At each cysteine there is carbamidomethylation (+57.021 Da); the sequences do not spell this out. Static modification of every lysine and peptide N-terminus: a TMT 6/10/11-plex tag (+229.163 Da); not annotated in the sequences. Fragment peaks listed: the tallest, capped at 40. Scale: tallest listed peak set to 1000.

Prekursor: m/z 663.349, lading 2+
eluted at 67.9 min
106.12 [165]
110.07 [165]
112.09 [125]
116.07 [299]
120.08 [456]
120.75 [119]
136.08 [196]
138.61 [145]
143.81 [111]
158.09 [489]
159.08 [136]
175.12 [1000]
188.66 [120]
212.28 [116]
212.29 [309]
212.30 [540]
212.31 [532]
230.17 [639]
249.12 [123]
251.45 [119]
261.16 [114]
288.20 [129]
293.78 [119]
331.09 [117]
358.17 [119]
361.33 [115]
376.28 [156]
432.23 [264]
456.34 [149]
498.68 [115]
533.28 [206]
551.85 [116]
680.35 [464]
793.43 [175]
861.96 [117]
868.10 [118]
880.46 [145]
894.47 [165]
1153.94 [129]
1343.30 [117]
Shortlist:
- SDTFISAAER [99%]
Intensity explained: 47%
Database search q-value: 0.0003
Protein match: Proteasome subunit beta type-1 (Prosbeta6, P40304)
Cleavage: one end was not made by the enzyme
Residues the ladder does not order: S1-D2, A7-E9
Assignments:
175.12,y1
894.47,y8
432.23,b2
533.28,b3
680.35,b4
793.43,b5
880.46,b6
158.09,y1-NH3
358.17,y3-NH3
112.09,Imm-R-NH3
120.08,Imm-F
230.17,tag ion

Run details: This one is from Drosophila melanogaster. Experimental condition: material: whole embryos; time: 3-5 h after egg laying (post-MZT); extract: iPOND streptavidin pull-down of EdU-labelled nascent chromatin; multiplexed conditions: EdU pulse and thymidine chase replicates. The proteins underwent trypsin digestion. Fragmentation type: HCD.